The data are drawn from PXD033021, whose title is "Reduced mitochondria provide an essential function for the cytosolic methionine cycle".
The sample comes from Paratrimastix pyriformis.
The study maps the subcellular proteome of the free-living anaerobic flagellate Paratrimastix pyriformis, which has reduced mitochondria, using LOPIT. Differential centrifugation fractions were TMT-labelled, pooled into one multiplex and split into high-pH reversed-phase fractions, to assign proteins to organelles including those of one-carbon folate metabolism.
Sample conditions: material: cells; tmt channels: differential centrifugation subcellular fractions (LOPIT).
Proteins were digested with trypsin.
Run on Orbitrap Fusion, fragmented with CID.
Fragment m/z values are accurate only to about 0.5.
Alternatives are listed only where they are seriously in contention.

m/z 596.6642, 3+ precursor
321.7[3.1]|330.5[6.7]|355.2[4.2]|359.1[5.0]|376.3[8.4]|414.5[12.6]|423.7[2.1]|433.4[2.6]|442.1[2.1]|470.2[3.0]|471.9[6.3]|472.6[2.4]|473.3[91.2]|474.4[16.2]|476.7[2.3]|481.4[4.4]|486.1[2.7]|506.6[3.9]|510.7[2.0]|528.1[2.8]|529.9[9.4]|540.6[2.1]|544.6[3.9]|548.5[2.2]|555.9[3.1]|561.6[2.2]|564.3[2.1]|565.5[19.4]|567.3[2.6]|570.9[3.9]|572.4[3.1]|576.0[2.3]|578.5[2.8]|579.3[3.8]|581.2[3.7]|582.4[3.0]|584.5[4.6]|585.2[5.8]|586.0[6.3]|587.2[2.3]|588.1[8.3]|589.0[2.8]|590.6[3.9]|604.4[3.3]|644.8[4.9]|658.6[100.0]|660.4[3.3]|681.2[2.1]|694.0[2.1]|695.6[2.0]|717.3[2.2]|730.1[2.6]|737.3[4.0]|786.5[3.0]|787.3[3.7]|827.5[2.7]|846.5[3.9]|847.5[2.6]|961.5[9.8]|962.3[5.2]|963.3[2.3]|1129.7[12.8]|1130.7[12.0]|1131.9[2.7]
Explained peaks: {"376.3": "y1 +K[TMT6plex]", "473.3": "y2 +P", "827.5": "y5 +PAW", "414.5": "y5(2+)", "471.9": "y6(2+) +D", "604.4": "b4", "846.5": "b6 +LE", "961.5": "b7 +D", "529.9": "b8(2+) +P", "1129.7": "b9 +A", "565.5": "b9(2+)", "658.6": "b10(2+) +W", "474.4": "y2 M+1", "847.5": "b6 M+1", "962.3": "b7 M+1"}
Potential peptides:
1) [TMT6plex]-GGM[Oxidation]LLEDPAWPK[TMT6plex] [secure]
Chemical formula: C76[13C]8H132N16[15N]2O22S | Precursor mass error: +0.8 ppm | Share of listed intensity explained: 64% | Bond coverage: 7 of 11 | Protein match: Beta-glucosidase 4 (PAPYR_3664, A0ABQ8URW1) | Taxon: Paratrimastix pyriformis | Neutral mass: 1786.971 Da